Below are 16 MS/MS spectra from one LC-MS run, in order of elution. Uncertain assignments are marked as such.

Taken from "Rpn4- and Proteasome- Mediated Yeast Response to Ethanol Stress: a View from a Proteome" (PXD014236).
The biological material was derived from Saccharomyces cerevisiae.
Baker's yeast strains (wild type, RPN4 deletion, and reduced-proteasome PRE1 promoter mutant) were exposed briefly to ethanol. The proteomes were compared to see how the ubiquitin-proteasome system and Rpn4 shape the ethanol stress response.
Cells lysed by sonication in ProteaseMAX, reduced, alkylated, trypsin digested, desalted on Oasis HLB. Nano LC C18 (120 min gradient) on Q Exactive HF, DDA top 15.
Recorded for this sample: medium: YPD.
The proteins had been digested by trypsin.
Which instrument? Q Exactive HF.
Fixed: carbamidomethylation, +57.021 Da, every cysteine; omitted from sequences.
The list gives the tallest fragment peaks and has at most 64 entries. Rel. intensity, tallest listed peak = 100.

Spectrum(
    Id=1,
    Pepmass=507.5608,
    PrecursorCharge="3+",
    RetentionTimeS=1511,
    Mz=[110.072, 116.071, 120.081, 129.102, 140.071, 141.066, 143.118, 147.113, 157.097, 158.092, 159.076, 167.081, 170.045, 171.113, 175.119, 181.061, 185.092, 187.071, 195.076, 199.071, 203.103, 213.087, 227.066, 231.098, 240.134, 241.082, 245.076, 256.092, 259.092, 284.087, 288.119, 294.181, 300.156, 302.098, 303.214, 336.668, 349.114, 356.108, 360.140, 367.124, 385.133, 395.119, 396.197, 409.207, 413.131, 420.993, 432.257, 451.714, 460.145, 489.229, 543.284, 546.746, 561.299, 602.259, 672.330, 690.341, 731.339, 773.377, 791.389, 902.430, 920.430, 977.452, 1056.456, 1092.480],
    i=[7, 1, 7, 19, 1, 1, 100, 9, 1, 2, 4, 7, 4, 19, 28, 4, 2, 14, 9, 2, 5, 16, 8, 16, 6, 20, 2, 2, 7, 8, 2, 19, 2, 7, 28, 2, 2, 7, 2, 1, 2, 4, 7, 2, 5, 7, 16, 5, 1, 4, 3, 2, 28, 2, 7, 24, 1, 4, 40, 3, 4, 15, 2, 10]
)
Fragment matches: 175.119: y1, 303.214: y2, 432.257: y3, 561.299: y4, 690.341: y5, 791.389: y6, 396.197: y6^2, 920.430: y7, 977.452: y8, 489.229: y8^2, 1092.480: y9, 546.746: y9^2, 171.113: b2, 300.156: b3, 158.092: y1-NH3, 543.284: y4-H2O, 672.330: y5-H2O, 336.668: y5-H2O^2, 773.377: y6-H2O, 451.714: y7-H2O^2, 602.259: y10-H2O^2, 143.118: a2, 159.076: internal-GE-CO, 187.071: internal-GE, 203.103: internal-ET-CO, 213.087: internal-ET-H2O, 227.066: internal-ED-H2O, 231.098: internal-ET, 241.082: internal-EE-H2O, 245.076: internal-ED, 259.092: internal-EE, 284.087: internal-EDG-H2O, 288.119: internal-GET, 302.098: internal-EDG, 360.140: internal-ETE
Call: GLEEDGETEEEKR
Posterior probability: 99%

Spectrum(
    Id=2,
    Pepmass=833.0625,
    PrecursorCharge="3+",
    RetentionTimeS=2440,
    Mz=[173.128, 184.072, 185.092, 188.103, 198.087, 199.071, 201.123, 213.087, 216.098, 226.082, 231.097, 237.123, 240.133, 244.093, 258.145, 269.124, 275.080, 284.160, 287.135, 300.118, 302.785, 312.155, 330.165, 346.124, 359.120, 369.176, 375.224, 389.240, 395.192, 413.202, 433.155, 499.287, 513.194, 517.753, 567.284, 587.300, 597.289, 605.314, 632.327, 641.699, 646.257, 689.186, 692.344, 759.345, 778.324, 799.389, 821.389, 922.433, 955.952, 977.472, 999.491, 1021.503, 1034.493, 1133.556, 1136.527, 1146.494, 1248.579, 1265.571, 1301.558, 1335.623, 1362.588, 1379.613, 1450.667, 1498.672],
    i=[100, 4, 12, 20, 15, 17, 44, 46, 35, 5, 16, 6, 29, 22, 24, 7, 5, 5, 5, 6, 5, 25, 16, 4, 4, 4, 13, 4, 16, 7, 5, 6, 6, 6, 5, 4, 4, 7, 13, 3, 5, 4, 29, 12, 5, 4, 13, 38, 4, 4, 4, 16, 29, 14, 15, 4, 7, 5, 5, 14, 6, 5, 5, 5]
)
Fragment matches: 389.240: y3, 632.327: y5, 977.472: y8, 1034.493: y9, 517.753: y9^2, 1133.556: y10, 567.284: y10^2, 1248.579: y11, 1335.623: y12, 1498.672: y13, 955.952: y17^2, 201.123: b2, 330.165: b3, 587.300: b5, 799.389: b7, 999.491: b9, 258.145: y2-H2O, 499.287: y4-H2O, 312.155: b3-H2O, 173.128: a2, 275.080: internal-GGC, 413.202: internal-PDVT
Call: TVEEKPDVTYSDVGGCKDQIEK
Posterior probability: 99%

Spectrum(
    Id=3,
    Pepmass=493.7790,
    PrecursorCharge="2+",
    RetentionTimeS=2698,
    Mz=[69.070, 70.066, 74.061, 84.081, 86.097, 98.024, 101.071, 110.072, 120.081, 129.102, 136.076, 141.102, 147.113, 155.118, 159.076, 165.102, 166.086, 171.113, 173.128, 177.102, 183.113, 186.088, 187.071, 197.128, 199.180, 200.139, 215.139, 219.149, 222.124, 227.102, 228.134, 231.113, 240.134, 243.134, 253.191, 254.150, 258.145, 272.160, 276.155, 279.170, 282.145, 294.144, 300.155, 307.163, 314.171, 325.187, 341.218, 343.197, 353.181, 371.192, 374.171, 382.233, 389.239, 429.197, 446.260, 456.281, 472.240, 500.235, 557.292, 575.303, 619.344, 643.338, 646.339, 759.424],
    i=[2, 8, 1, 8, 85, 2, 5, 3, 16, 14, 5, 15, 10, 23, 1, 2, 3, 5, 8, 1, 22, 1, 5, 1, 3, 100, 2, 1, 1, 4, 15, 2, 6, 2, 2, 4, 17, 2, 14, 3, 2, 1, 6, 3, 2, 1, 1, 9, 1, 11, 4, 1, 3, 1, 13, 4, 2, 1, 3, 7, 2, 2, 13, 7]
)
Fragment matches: 147.113: y1, 276.155: y2, 389.239: y3, 446.260: y4, 575.303: y5, 646.339: y6, 759.424: y7, 228.134: b2, 341.218: b3, 129.102: y1-H2O, 258.145: y2-H2O, 557.292: y5-H2O, 200.139: a2, 159.076: internal-EG-CO, 171.113: internal-GI, 187.071: internal-EG, 215.139: internal-IE-CO, 243.134: internal-IE, 282.145: internal-EGI-H2O, 300.155: internal-EGI, 314.171: internal-IAE, 371.192: internal-IAEG, 429.197: internal-EGIE, 84.081: K-NH3 immonium, 86.097: L/I immonium
Call: NIIAEGIEK
Posterior probability: 99%

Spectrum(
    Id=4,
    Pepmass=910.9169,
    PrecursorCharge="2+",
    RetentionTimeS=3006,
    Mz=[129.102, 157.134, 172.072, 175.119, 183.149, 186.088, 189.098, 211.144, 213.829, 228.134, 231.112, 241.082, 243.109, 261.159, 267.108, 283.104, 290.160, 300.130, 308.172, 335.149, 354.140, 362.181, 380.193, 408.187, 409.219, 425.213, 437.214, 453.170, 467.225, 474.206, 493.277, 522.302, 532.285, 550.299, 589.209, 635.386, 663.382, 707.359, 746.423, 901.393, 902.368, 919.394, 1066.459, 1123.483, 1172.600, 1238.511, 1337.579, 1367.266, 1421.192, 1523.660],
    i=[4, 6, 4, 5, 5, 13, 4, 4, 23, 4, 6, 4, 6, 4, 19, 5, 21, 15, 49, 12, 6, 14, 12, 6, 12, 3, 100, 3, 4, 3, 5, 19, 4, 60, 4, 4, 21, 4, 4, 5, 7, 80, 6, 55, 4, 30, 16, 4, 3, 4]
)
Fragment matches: 175.119: y1, 335.149: y2, 919.394: y7, 1066.459: y8, 1123.483: y9, 1238.511: y10, 1337.579: y11, 902.368: y7-NH3, 467.225: b5-NH3, 157.134: a2, 243.109: internal-ANG, 300.130: internal-NGQ
Call: IANGQVDGFPTQEECR
Posterior probability: 90%

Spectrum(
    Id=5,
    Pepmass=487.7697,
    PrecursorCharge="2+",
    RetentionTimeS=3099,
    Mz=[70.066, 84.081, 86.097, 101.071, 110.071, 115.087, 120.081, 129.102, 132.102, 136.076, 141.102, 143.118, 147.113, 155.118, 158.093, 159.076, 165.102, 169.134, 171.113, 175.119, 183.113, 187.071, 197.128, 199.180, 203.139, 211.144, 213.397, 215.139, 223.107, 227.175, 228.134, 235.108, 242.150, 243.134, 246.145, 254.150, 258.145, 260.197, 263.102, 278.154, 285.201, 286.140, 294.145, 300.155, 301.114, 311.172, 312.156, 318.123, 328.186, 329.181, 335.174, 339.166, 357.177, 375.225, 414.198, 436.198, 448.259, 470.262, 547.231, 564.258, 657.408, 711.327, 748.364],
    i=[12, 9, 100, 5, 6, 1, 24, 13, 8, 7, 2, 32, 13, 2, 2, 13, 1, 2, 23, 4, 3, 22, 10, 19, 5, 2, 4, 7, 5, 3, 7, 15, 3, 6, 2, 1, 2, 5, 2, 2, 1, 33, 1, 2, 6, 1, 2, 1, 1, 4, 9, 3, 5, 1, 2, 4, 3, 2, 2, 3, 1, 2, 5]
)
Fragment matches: 147.113: y1, 278.154: y2, 335.174: y3, 448.259: y4, 748.364: y7, 227.175: b2, 129.102: y1-H2O, 199.180: a2, 300.155: internal-LGE, 301.114: internal-GEN, 339.166: internal-ENI-H2O, 357.177: internal-ENI, 414.198: internal-LGEN, 84.081: K-NH3 immonium, 86.097: L/I immonium
Call: LLGENIGMK
Posterior probability: 70%

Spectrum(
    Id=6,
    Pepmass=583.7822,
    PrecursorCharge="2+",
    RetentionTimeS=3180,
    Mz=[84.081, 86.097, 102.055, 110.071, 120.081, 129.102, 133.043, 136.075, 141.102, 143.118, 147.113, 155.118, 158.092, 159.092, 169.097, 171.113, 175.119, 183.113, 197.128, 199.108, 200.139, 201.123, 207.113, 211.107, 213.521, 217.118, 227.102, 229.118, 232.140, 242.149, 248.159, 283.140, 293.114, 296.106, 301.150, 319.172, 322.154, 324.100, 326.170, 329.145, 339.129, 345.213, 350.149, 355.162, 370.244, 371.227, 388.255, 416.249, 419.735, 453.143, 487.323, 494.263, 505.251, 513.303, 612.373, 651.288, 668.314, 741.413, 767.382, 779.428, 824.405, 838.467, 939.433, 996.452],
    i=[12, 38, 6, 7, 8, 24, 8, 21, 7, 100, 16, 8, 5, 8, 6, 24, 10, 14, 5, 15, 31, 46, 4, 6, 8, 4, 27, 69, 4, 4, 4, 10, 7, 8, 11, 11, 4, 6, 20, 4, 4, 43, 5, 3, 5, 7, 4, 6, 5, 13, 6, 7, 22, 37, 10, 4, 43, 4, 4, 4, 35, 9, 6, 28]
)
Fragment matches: 175.119: y1, 232.140: y2, 319.172: y3, 505.251: y4, 668.314: y5, 767.382: y6, 824.405: y7, 939.433: y8, 996.452: y9, 171.113: b2, 158.092: y1-NH3, 651.288: y5-NH3, 143.118: a2, 200.139: a3, 329.145: internal-VGDG, 136.075: Y immonium, 159.092: W immonium
Call: AVGDGVYWSGR
Posterior probability: 99%

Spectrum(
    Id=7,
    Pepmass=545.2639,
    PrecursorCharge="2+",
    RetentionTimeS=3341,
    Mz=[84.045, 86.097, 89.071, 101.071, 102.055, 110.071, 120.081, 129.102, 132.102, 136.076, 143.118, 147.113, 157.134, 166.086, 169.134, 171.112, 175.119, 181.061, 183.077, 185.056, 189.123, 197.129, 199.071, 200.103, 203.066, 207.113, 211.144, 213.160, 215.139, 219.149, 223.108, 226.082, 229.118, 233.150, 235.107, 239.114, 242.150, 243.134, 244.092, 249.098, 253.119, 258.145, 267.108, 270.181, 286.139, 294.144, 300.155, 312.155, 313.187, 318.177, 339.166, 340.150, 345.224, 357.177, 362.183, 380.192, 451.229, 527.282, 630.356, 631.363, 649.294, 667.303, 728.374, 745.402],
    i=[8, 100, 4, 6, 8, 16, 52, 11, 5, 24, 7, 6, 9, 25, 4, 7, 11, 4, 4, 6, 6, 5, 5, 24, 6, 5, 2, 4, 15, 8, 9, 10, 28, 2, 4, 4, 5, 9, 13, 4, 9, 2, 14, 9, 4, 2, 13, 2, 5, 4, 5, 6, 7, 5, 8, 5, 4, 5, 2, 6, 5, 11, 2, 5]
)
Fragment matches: 166.086: y1, 253.119: y2, 267.108: b2, 380.192: b3, 451.229: b4, 667.303: b6, 235.107: y2-H2O, 249.098: b2-H2O, 362.183: b3-H2O, 649.294: b6-H2O, 239.114: a2, 143.118: internal-VA-CO, 171.112: internal-VA, 215.139: internal-EI-CO, 229.118: internal-EV, 243.134: internal-EI, 258.145: internal-VAS, 300.155: internal-EVA, 84.045: E-H2O immonium, 86.097: L/I immonium, 102.055: E immonium, 110.071: H immonium, 120.081: F immonium
Call: HEIASEVASF
Posterior probability: 99%

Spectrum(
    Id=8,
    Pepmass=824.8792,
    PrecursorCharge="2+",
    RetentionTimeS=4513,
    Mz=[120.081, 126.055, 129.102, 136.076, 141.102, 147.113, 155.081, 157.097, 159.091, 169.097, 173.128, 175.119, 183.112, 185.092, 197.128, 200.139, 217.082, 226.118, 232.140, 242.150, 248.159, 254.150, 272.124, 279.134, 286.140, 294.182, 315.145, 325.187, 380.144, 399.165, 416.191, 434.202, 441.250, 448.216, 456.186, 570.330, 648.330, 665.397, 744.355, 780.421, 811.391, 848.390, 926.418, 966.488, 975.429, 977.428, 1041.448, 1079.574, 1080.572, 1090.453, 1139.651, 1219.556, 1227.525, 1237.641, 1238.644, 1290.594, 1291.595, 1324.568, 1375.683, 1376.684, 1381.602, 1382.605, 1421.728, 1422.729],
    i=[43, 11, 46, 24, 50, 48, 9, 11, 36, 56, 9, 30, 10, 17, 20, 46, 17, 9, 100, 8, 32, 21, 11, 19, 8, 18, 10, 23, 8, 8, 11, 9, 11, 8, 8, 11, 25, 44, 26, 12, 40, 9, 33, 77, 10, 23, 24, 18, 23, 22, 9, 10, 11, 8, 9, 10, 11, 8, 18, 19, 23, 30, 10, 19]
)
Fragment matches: 175.119: y1, 232.140: y2, 448.216: y4, 648.330: y6, 811.391: y7, 926.418: y8, 1041.448: y9, 1227.525: y10, 1324.568: y11, 1381.602: y12, 169.097: b2, 325.187: b4, 141.102: a2, 254.150: internal-PVG, 399.165: internal-PWD, 456.186: internal-GPWD, 136.076: Y immonium, 159.091: W immonium, 1382.605: y12 13C
Call: APVGPWDDYSITDGR
Posterior probability: 99%

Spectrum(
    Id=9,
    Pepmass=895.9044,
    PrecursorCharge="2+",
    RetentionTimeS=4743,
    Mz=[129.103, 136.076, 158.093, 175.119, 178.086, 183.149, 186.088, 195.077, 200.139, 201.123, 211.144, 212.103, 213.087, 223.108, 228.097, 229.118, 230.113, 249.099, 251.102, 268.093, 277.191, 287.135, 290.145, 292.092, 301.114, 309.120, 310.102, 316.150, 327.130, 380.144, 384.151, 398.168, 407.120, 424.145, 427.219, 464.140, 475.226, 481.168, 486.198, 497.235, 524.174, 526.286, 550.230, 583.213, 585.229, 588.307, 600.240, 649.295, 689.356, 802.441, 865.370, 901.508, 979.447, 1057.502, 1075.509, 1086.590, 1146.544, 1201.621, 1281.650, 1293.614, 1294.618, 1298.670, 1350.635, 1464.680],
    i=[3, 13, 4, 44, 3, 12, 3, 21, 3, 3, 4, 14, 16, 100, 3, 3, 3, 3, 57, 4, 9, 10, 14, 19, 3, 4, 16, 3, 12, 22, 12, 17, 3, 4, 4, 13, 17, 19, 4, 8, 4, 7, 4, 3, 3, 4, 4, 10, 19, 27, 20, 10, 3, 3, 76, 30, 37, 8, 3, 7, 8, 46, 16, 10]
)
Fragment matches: 175.119: y1, 290.145: y2, 550.230: y4, 649.295: y5, 865.370: y7, 1075.509: y9, 1146.544: y10, 1293.614: y11, 1350.635: y12, 1464.680: y13, 212.103: b2, 327.130: b3, 158.093: y1-NH3, 1057.502: y9-H2O, 195.077: b2-NH3, 309.120: b3-H2O, 310.102: b3-NH3, 424.145: b4-NH3, 481.168: b5-NH3, 316.150: internal-SEV, 384.151: internal-PDNG, 427.219: internal-PISE, 526.286: internal-PISEV, 1294.618: y11 13C
Call: NPDNGFAPISEVMEDR
Posterior probability: 99%

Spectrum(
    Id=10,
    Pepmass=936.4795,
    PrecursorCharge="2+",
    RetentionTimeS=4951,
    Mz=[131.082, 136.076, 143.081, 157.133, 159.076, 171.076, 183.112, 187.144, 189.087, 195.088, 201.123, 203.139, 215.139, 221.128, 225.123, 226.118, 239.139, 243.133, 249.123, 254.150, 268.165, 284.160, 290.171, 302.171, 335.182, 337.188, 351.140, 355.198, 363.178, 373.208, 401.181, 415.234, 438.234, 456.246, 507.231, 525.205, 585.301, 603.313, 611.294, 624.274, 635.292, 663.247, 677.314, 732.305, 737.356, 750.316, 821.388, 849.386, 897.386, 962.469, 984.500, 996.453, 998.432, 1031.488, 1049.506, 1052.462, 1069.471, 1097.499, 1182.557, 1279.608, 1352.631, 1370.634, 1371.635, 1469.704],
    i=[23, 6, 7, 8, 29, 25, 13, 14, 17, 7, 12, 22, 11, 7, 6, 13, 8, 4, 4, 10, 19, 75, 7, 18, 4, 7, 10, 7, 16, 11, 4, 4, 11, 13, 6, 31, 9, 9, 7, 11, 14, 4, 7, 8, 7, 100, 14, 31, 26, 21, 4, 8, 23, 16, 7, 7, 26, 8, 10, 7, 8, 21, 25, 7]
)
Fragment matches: 203.139: y2, 290.171: y3, 189.087: b2, 302.171: b3, 373.208: b4, 1370.634: b13, 1469.704: b14, 171.076: b2-H2O, 284.160: b3-H2O, 355.198: b4-H2O, 456.246: b5-H2O, 603.313: b6-H2O, 1352.631: b13-H2O, 363.178: internal-PQH, 507.231: internal-PQHGS, 635.292: internal-PQHGSQ, 1371.635: b13 13C
Call: STLATFPQHGSQDVLSAL
Posterior probability: 90%

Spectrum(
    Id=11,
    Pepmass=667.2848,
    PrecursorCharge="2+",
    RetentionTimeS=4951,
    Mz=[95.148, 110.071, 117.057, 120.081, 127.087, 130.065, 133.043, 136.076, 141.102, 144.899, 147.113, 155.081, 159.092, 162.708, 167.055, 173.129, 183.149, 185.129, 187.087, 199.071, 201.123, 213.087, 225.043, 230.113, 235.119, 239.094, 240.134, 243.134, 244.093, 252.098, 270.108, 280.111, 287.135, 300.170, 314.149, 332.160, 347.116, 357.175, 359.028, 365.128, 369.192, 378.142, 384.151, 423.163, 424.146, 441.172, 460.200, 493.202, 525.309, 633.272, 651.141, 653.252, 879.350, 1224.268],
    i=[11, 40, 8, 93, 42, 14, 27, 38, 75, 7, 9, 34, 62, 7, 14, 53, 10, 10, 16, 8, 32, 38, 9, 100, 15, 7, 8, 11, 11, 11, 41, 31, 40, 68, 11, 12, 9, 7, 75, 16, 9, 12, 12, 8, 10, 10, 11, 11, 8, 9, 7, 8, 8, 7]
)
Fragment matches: 230.113: y2, 287.135: y3, 300.170: b2, 460.200: b3, 213.087: y2-NH3, 270.108: y3-NH3, 384.151: y4-NH3, 441.172: y5-NH3, 653.252: y7-NH3, 365.128: internal-CFG, 120.081: F immonium, 133.043: C(cam) immonium, 159.092: W immonium
Call: IWCFGPDGNGPN
Posterior probability: 75%

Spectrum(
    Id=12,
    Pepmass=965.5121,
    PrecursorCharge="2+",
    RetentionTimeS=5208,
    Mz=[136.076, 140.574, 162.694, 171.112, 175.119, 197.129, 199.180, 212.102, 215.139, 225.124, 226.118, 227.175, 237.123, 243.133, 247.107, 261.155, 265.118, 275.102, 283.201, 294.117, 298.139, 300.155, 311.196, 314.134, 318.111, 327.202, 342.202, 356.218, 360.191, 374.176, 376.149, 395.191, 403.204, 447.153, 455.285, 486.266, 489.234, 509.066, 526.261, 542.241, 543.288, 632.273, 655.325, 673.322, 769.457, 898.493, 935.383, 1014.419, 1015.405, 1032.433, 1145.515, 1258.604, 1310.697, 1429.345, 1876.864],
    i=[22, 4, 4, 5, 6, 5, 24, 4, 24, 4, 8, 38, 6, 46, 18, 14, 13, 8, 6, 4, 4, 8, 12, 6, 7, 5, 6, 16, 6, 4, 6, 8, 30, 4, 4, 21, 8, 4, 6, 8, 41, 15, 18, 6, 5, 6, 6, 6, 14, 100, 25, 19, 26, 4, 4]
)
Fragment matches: 261.155: y2, 486.266: y4, 543.288: y5, 769.457: y7, 898.493: y8, 1310.697: y12, 243.133: b2, 526.261: y5-NH3, 225.124: b2-H2O, 489.234: b4-H2O, 215.139: a2, 314.134: internal-PES, 342.202: internal-VEI, 356.218: internal-EIL, 455.285: internal-VEIL, 542.241: internal-PESVE, 655.325: internal-PESVEI, 136.076: Y immonium
Call: LEYTLPESVEILGPQNK
Posterior probability: 90%

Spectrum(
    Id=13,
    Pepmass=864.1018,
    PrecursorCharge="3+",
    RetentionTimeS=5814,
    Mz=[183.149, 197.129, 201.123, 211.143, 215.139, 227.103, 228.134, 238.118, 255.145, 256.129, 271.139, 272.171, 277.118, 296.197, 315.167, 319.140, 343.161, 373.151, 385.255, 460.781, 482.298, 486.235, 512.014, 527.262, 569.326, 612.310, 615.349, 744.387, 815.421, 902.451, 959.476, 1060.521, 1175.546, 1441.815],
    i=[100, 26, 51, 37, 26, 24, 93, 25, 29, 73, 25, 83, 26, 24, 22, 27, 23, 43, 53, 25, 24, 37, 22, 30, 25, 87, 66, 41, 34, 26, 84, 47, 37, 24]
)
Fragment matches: 272.171: y2, 385.255: y3, 615.349: y5, 744.387: y6, 815.421: y7, 902.451: y8, 959.476: y9, 1060.521: y10, 1175.546: y11, 255.145: y2-NH3, 256.129: b3-H2O, 569.326: b6-H2O, 183.149: internal-LP-CO, 197.129: internal-IT-H2O, 201.123: internal-TV, 211.143: internal-LP, 215.139: internal-IT, 228.134: internal-LN, 315.167: internal-LNS
Call: VSSVITVLNSIDDADTGSAETELPR at M+1
Posterior probability: 90%

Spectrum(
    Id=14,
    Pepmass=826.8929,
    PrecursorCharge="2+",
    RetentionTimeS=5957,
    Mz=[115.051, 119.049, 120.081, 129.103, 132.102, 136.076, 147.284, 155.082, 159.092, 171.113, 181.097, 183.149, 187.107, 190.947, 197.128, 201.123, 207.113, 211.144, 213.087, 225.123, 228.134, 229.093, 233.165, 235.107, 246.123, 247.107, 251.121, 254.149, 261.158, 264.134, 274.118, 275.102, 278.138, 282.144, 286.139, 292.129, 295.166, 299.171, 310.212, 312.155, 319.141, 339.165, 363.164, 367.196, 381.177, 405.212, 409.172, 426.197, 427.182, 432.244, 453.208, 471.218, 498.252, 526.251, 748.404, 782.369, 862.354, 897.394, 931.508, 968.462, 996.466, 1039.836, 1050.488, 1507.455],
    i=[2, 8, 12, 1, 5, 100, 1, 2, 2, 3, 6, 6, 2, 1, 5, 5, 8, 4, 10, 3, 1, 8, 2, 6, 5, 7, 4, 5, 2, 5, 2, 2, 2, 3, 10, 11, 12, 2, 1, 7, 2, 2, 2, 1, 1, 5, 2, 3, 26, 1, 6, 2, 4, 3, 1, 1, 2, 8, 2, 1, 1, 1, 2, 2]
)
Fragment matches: 132.102: y1, 295.166: y2, 471.218: b5, 782.369: b8, 897.394: b9, 996.466: b10, 405.212: y3-H2O, 225.123: b2-H2O, 282.144: b3-H2O, 339.165: b4-H2O, 453.208: b5-H2O, 228.134: internal-LGG, 229.093: internal-GGN, 286.139: internal-DVA, 312.155: internal-PDV, 363.164: internal-AYQ, 426.197: internal-NPDV, 427.182: internal-PDVD, 526.251: internal-PDVDV, 136.076: Y immonium
Call: ELGGNPDVDVAYQYL
Posterior probability: 90%

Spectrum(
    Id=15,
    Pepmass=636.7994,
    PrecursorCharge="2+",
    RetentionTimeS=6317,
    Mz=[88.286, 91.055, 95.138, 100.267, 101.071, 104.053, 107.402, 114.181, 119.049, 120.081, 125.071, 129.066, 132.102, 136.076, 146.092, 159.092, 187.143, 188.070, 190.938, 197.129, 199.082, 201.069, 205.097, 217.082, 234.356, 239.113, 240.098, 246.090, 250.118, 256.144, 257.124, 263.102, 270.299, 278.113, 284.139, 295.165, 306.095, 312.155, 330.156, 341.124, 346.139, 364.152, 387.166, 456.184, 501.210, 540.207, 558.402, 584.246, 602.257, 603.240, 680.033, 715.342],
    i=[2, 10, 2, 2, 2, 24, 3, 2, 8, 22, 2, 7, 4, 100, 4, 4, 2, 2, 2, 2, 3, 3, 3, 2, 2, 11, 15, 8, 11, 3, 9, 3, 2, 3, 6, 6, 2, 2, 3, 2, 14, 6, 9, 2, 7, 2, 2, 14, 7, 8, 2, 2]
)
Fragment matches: 132.102: y1, 295.165: y2, 257.124: b2, 239.113: b2-H2O, 240.098: b2-NH3, 387.166: b3-NH3, 501.210: b4-H2O, 602.257: b5-H2O, 603.240: b5-NH3, 715.342: b6-H2O, 101.071: a1, 217.082: internal-DT, 246.090: internal-MN, 250.118: internal-NY-CO, 263.102: internal-FD, 278.113: internal-NY, 346.139: internal-FDT-H2O, 364.152: internal-FDT, 104.053: M immonium, 120.081: F immonium, 136.076: Y immonium
Call: QQFDTIMNYI
Posterior probability: 60%

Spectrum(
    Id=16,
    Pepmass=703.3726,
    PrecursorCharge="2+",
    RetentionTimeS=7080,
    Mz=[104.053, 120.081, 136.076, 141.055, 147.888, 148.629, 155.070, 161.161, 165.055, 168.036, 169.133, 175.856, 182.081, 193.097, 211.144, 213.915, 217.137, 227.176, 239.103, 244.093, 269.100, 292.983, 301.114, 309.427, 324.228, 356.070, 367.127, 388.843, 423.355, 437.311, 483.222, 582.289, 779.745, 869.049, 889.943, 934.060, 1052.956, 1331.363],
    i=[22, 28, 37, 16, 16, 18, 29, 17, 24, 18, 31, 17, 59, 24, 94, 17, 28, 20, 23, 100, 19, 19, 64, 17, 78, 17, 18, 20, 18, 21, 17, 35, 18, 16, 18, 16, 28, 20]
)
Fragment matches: 182.081: y1, 239.103: y2, 483.222: y4, 244.093: b2, 301.114: b3, 582.289: b6-H2O, 324.228: internal-PII, 437.311: internal-PIIL, 104.053: M immonium, 136.076: Y immonium
Call: NEGVTVPIILMGY
Posterior probability: 80%